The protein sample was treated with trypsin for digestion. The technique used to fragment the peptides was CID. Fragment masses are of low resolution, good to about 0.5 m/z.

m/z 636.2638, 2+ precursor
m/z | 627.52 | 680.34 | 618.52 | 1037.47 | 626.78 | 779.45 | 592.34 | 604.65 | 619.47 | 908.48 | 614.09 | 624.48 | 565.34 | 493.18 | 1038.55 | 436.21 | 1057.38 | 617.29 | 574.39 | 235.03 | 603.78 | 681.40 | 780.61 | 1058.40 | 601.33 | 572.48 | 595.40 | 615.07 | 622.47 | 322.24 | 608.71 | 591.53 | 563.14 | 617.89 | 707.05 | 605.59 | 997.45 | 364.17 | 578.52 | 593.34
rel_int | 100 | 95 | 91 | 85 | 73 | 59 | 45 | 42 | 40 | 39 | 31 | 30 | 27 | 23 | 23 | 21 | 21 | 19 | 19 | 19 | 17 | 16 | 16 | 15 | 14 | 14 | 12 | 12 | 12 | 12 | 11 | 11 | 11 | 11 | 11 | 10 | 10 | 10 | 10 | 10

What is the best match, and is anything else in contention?
SM[+15.9949]EEVDENFR (very high, 99%)

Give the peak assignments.
y2 322.24 | y3 436.21 | y4 565.34 | y5 680.34 | y6 779.45 | y7 908.48 | y8 1037.47 | b2 235.03 | b3 364.17 | b4 493.18 | b5 592.34 | precursor-H2O++ 627.52 | b5 isotope 593.34 | y5 isotope 681.40 | y6 isotope 780.61 | y8 isotope 1038.55

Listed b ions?
b2, b3, b4 and b5.